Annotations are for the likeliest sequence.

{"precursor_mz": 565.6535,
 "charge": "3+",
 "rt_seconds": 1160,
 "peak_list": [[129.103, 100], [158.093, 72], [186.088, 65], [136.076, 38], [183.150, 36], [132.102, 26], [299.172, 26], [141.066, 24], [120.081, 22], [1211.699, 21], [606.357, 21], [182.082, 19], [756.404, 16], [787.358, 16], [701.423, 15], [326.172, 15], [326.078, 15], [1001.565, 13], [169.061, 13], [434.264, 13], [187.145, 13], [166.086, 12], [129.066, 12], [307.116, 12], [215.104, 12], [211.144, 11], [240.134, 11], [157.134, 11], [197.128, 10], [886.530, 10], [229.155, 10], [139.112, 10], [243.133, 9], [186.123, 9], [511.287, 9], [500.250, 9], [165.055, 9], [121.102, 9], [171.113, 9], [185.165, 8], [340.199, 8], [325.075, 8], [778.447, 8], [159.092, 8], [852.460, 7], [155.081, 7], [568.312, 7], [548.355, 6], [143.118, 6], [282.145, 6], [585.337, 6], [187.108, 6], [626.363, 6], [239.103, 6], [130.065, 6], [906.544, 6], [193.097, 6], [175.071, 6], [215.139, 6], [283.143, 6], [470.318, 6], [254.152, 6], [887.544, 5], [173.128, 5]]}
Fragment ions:
132.10 y1
158.09 a2
169.06 b2-NH3
186.09 b2
282.15 b3-NH3
283.14 GQP internal
299.17 b3
326.17 PID internal
340.20 GKGP internal
434.26 y4
511.29 PIDGK internal
568.31 PIDGKG internal
606.36 y12 2+
701.42 y7
886.53 y9
1001.57 y10
1211.70 y12
Suggested sequence: NAIGQPIDGKGPIKSSL (99%)
Monoisotopic mass: 1693.9363 Da
Precursor error: +1.4 ppm
Share of listed intensity explained: 37%
Cleavages seen: 8 of 16
Source protein: ATP synthase subunit alpha (atpA, A0A0K2G725)
Taxon: Nitrospira moscoviensis
Precursor neutral mass: 1693.939 Da
Order not fixed by the main ion series: N1-A2, G4-Q5, P6-I7, G9-K10, G11-I13, K14-S16

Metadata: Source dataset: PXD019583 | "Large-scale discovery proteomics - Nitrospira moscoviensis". The sample was prepared from Nitrospira moscoviensis. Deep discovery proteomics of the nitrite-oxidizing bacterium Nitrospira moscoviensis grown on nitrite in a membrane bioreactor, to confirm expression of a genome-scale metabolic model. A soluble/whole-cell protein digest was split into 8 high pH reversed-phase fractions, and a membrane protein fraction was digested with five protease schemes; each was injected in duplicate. Conditions of this sample: strain: M-1; genome: NZ_CP011801.1; material: cells; medium: NOB mineral salts medium with nitrite; setting: membrane bioreactor, steady state; extract: membrane protein fraction (DDM solubilised). Protease used: chymotrypsin. Acquisition instrument: Q Exactive.